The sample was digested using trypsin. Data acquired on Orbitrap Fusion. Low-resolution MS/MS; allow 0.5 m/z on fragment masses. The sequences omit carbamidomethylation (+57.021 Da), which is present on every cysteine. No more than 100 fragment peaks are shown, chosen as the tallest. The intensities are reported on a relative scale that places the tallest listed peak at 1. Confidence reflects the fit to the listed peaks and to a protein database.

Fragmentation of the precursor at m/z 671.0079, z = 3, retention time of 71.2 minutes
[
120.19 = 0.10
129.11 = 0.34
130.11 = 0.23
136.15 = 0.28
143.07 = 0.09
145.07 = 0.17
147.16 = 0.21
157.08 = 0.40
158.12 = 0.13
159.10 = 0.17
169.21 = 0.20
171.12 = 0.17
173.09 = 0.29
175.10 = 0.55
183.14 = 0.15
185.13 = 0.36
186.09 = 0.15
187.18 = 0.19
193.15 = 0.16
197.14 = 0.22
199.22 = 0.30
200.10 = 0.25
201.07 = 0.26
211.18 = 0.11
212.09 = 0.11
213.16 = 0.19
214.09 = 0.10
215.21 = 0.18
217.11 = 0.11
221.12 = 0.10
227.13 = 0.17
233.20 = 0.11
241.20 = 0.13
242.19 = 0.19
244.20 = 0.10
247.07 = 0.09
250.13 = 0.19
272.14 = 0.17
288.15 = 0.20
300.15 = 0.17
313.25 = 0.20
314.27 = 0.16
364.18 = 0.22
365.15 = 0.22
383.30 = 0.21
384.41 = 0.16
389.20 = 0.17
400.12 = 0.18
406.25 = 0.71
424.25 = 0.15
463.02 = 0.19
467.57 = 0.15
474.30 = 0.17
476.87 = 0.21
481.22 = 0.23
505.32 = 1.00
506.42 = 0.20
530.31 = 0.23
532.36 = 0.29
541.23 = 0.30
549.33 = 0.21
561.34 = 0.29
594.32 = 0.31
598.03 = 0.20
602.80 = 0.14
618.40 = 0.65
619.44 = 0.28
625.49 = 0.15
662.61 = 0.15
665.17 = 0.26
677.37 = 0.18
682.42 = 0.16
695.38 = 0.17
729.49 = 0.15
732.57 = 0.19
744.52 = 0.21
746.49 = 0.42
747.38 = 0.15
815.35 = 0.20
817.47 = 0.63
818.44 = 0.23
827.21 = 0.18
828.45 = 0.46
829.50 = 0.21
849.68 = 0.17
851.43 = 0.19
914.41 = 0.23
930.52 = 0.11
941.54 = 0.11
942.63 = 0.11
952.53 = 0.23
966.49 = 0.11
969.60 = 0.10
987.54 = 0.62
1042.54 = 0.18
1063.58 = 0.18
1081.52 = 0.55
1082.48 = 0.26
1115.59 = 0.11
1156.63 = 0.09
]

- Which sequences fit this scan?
  VDHELTQEEIAQLVGSSR
P(correct): 99%
Runners-up: n/a

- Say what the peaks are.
  175.10 y1 | 406.25 y4 | 505.32 y5 | 618.40 y6 | 746.49 y7 | 817.47 y8 | 930.52 y9 | 530.31 y10²⁺ | 215.21 b2 | 481.22 b4 | 241.20 b4²⁺ | 594.32 b5 | 695.38 b6 | 952.53 b8 | 476.87 b8²⁺ | 1081.52 b9 | 541.23 b9²⁺ | 598.03 b10²⁺ | 157.08 y1-H2O | 244.20 y2-H2O | 389.20 y4-NH3 | 197.14 b2-H2O | 677.37 b6-H2O | 187.18 a2 | 506.42 y5 iso1 | 619.44 y6 iso1 | 747.38 y7 iso1 | 818.44 y8 iso1 | 1082.48 b9 iso1

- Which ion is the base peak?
  For m/z 505.32, the assignment is y5: the last 5 residues (VGSSR), charge 1+.